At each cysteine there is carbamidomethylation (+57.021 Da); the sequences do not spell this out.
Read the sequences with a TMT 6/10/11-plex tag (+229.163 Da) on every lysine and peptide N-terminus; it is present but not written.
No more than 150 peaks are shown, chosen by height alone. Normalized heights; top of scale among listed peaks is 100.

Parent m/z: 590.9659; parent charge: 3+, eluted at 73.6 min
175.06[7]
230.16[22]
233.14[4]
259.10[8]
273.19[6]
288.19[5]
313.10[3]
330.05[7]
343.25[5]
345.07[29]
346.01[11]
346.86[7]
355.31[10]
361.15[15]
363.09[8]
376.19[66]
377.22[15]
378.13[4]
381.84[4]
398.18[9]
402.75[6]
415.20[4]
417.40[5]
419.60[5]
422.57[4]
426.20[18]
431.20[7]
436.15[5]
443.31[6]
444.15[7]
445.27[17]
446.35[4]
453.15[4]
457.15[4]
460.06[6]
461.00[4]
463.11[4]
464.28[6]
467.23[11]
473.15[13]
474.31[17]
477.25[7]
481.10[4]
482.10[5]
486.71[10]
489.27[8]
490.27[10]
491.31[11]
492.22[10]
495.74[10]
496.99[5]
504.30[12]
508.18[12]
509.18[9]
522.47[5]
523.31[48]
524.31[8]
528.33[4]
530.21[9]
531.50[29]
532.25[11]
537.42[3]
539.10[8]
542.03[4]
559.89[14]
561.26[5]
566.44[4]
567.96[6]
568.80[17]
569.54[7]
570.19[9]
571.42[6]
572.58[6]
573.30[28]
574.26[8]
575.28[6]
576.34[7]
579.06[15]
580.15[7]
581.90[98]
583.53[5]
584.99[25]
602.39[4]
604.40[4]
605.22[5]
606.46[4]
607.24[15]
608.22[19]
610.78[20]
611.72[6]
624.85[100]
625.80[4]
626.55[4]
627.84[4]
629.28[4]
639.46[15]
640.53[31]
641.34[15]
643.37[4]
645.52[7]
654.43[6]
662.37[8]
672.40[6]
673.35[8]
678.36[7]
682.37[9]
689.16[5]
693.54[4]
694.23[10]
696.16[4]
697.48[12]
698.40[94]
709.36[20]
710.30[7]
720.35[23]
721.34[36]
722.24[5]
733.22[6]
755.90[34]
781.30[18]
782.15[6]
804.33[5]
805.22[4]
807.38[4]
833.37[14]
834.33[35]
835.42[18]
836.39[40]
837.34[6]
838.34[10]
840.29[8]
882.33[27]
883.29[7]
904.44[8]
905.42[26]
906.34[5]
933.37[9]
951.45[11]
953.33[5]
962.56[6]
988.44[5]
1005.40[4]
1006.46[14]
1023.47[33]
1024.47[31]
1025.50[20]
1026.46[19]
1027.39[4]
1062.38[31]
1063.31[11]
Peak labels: y1 +K at 376.19, y2 +F at 523.31, y3 +W at 709.36, y3(2+) at 355.31, y4 +E at 838.34, y8(2+) at 640.53, b2 +NM[Oxidation] at 491.31, b4 +QN at 733.22, b5 +A at 804.33, b6 +E at 933.37, b6(2+) at 467.23, b7 +E at 1062.38, b8(2+) +W at 624.85, b9(2+) +F at 698.40, b2-18 at 473.15, p-18(3+) at 584.99, y1 13C at 377.22, y2 13C at 524.31, y3 13C at 710.30, b7 13C at 1063.31
Putative IDs:
* NM[Oxidation]QNAEEWFK | 0.90
Mods: oxidation on M2 | Molecular formula: C73[13C]8H121N17[15N]2O23S | Error: -3.0 ppm | Share of listed intensity explained: 28% | Protein's organism: Homo sapiens | Order not fixed by the main ion series: N1-M2, Q3-N4

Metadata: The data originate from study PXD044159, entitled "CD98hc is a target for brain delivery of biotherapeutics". The sample was sourced from Homo sapiens. Protein cleavage by trypsin. Instrument and fragmentation method: Orbitrap Fusion, CID. Fragments were measured at unit resolution, so match them within 0.5 m/z.